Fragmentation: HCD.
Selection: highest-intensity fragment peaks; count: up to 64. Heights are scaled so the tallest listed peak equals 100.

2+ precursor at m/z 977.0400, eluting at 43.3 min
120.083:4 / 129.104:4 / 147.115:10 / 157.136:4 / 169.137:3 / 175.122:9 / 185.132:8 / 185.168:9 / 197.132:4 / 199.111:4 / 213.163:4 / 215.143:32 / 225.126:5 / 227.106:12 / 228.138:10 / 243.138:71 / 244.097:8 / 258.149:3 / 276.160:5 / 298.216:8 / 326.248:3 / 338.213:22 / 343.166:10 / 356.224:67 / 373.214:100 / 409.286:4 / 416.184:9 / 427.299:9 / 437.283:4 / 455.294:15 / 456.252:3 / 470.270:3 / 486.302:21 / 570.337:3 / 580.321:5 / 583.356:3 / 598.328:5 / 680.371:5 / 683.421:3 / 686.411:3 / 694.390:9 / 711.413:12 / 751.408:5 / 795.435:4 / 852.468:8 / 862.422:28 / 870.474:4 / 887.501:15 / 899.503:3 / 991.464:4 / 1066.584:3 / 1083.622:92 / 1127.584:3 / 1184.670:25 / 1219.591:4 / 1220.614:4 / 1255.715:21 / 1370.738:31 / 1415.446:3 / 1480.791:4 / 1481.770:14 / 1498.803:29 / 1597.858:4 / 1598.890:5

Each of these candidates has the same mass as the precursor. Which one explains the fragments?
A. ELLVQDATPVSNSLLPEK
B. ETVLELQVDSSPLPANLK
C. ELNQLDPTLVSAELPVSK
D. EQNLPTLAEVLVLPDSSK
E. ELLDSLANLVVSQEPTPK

A, peptide ELLVQDATPVSNSLLPEK. In terms of matched b and y ions, the counts are 16 for A, 1 for B, 3 for C, 1 for D and 4 for E.

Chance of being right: 99%
Peak assignments: 147.115: y1 | 276.160: y2 | 373.214: y3 | 486.302: y4 | 887.501: y8 | 1083.622: y10 | 1184.670: y11 | 1255.715: y12 | 1370.738: y13 | 1498.803: y14 | 1597.858: y15 | 243.138: b2 | 356.224: b3 | 455.294: b4 | 583.356: b5 | 870.474: b8 | 1066.584: b10 | 129.104: y1-H2O | 258.149: y2-H2O | 1480.791: y14-H2O | 1481.770: y14-NH3 | 225.126: b2-H2O | 338.213: b3-H2O | 437.283: b4-H2O | 680.371: b6-H2O | 751.408: b7-H2O | 852.468: b8-H2O | 215.143: a2 | 427.299: a4 | 169.137: PV-CO internal | 185.168: LV-CO internal | 197.132: PV internal | 199.111: TP internal | 213.163: LV internal | 227.106: PE internal | 228.138: VQ internal | 244.097: QD internal | 326.248: LLV internal | 343.166: VQD internal | 416.184: QDAT internal | 456.252: LVQD internal | 598.328: PVSNSL internal